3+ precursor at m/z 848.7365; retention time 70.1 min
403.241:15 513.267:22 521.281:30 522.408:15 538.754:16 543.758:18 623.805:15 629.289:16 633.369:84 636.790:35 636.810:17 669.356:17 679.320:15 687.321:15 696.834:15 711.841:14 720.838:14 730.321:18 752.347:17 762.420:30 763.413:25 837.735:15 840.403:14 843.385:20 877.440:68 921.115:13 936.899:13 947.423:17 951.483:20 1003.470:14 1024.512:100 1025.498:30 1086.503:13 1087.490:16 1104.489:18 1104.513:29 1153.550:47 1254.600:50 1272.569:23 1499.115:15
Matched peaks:
mz,ion
633.369,y5
762.420,y6
877.440,y7
1024.512,y8
1153.550,y9
1254.600,y10
720.838,y11^2
521.281,b4
840.403,b7
1003.470,b8
1104.513,b9
711.841,y11-H2O^2
1086.503,b9-H2O
1087.490,b9-NH3
543.758,b9-H2O^2
1272.569,b10-H2O
636.790,b10-H2O^2
687.321,b11-H2O^2
947.423,b15-H2O^2
Interpretation: H[+57.0215]NIVFGDYTWTEFDEPFLTR, 0.45; alternatively [+57.0215]-HNIVFGDYTWTEFDEPFLTR, 0.10; alternatively something else, 0.45

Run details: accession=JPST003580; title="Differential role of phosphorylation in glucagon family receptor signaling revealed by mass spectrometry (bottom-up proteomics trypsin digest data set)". In terms of species, the sample is from Homo sapiens. Sample conditions: strain: FreeStyle 293-F; material: cells; treatment: glucagon (1-29); dose: 1 µM; time: 10 min. The proteins were cleaved with trypsin.